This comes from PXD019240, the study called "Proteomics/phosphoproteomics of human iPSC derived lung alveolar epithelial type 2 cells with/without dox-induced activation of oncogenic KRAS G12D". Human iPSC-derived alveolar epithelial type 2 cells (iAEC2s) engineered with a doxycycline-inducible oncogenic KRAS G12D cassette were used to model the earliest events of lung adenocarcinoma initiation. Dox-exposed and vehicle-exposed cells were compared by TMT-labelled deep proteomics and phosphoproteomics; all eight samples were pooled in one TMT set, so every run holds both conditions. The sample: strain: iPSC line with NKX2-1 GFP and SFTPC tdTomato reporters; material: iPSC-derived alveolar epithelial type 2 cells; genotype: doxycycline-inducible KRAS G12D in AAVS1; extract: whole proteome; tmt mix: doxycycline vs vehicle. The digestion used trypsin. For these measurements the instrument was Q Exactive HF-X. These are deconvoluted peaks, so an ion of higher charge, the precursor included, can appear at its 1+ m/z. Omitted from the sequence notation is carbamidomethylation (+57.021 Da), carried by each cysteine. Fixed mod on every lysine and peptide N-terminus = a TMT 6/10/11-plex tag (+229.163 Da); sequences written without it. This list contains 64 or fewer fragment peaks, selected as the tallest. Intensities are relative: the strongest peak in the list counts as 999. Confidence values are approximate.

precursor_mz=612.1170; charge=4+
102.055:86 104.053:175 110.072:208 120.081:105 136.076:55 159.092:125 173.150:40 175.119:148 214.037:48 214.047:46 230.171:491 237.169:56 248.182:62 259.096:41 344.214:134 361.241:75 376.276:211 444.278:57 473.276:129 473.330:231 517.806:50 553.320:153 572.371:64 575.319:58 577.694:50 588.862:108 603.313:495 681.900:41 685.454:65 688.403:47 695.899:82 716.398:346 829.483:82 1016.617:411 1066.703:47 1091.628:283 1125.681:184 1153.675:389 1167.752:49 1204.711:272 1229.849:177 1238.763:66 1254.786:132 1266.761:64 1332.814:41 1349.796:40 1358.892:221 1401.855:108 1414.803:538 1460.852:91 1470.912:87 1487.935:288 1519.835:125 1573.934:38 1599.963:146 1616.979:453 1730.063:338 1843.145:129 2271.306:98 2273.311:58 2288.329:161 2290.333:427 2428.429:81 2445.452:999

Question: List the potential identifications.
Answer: NQMLIEEEVQKLKR 99%

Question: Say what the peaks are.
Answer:
imm(E) 102.055
imm(M) 104.053
y1 175.119
whole tag 230.171
b1 344.214
a2 444.278
a3 575.319
b3 603.313
a4 688.403
b4 716.398
b5 829.483
y6 1229.849
y7 1358.892
y8-NH3 1470.912
y8 1487.935
y9-NH3 1599.963
y9 1616.979
y10 1730.063
y11 1843.145
precursor 2445.452

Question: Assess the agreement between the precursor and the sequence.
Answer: Calculated m/z: 612.1171; error: -0.2 ppm.

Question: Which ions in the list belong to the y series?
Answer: y1, y6, y7, y8, y9, y10 and y11.

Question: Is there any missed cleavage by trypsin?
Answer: 2: after K11 and K13.

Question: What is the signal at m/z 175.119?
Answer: That's y1 at m/z 175.119, in other words the last residue (R), charge 1+.